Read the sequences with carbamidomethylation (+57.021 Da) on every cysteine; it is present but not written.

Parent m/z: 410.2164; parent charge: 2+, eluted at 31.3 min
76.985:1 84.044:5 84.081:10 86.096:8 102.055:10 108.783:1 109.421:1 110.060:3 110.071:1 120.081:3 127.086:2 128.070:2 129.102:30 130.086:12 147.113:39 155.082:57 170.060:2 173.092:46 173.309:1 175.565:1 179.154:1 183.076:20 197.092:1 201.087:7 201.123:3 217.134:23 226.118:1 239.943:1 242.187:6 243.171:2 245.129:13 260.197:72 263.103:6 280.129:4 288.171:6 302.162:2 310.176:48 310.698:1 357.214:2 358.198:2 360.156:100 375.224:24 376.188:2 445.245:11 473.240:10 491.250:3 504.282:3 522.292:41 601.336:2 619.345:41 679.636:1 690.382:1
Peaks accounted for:
  84.044 immonium E-H2O
  84.081 immonium K-NH3
  86.096 immonium L/I
  102.055 a1
  120.081 immonium F
  129.102 y1-H2O
  130.086 y1-NH3
  147.113 y1
  173.092 a2
  183.076 b2-H2O
  201.087 b2
  217.134 int(PF-CO)
  242.187 y2-H2O
  243.171 y2-NH3
  245.129 int(PF)
  260.197 y2
  263.103 int(FD)
  280.129 b3-H2O
  310.176 y5^2
  357.214 y3-H2O
  358.198 y3-NH3
  360.156 int(PFD)
  375.224 y3
  376.188 int(FDL)
  473.240 int(PFDL)
  504.282 y4-H2O
  522.292 y4
  601.336 y5-H2O
  619.345 y5
  690.382 y6
Plausible peptides:
1. EAPFDLK [99%]
Modified residues: none | Monoisotopic mass: 818.4174 Da | Mass error: +1.0 ppm | Intensity explained: 85% | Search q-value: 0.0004 | Observed mass: 818.418 Da

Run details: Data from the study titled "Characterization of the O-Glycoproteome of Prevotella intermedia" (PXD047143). Biological source: Prevotella intermedia ATCC 25611 = DSM 20706. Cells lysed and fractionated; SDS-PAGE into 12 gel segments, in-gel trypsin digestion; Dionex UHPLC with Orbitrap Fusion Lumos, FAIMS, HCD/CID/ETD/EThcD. Protease for the digest: trypsin. Instrument for these spectra: Orbitrap Fusion Lumos.